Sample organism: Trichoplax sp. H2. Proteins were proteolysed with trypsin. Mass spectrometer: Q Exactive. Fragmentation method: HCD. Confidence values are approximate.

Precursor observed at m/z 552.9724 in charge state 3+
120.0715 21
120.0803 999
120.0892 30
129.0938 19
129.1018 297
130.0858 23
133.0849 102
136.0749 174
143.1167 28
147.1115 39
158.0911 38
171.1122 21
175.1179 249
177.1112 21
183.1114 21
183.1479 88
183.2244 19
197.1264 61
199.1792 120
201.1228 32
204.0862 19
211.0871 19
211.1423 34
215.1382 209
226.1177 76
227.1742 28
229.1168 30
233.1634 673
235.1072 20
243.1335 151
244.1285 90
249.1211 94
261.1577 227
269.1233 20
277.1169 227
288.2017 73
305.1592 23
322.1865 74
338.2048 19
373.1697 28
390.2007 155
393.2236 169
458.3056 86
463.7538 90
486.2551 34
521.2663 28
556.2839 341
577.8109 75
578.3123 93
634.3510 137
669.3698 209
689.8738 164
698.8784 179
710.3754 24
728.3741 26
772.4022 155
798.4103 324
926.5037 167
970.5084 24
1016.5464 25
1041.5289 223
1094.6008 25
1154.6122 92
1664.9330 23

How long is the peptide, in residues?
Length: 13 residues.

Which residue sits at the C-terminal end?
The residue is arginine (R).

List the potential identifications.
LFELLDKEIYAFR
Assignment confidence: 99%

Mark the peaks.
- 175.1179: y1
- 322.1865: y2
- 393.2236: y3
- 556.2839: y4
- 669.3698: y5
- 798.4103: y6
- 926.5037: y7
- 463.7538: y7 2+
- 1041.5289: y8
- 521.2663: y8 2+
- 1154.6122: y9
- 577.8109: y9 2+
- 634.3510: y10 2+
- 698.8784: y11 2+
- 772.4022: y12 2+
- 261.1577: b2
- 390.2007: b3
- 158.0911: y1-NH3
- 305.1592: y2-NH3
- 689.8738: y11-H2O 2+
- 970.5084: b8-H2O
- 486.2551: b8-NH3 2+
- 233.1634: a2
- 199.1792: int LL-CO
- 201.1228: int LD-CO
- 215.1382: int EL-CO
- 227.1742: int LL
- 229.1168: int LD
- 235.1072: int YA
- 243.1335: int EL
- 244.1285: int DK
- 249.1211: int FE-CO
- 277.1169: int FE
- 373.1697: int DKE
- 120.0803: imm F
- 136.0749: imm Y
- 578.3123: y9 2+ M+1